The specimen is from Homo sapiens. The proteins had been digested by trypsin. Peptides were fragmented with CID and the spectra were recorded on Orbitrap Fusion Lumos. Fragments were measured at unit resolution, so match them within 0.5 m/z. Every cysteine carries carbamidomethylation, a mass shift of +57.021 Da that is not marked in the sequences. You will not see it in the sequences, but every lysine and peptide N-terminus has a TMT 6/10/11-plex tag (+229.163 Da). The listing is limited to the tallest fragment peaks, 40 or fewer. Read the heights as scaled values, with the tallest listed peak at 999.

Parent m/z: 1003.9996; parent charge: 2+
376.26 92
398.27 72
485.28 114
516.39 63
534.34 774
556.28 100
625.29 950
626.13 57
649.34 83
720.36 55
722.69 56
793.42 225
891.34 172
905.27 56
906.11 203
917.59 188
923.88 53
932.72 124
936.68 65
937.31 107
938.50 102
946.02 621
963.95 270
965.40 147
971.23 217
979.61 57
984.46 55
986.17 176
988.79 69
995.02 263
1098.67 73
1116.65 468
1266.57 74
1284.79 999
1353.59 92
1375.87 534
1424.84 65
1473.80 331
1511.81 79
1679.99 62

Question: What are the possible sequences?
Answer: PASAS[Phospho]PAPNANADGTK
ID confidence: 99%

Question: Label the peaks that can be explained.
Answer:
376.26,y1
398.27,b2
485.28,b3
516.39,y3-H2O
534.34,y3
556.28,b4
625.29,b5-H3PO4
626.13,b5-H3PO4 iso1
649.34,y4
720.36,y5
793.42,b7-H3PO4
891.34,b7
995.02,parent-H2O 2+
1098.67,y9-H2O
1116.65,y9
1266.57,y11-H2O
1284.79,y11
1353.59,y12-H3PO4
1424.84,y13-H3PO4
1473.80,b13
1511.81,y14-H3PO4

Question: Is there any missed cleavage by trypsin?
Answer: No missed cleavages.

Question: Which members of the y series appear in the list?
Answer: y1, y3, y4, y5, y9 and y11.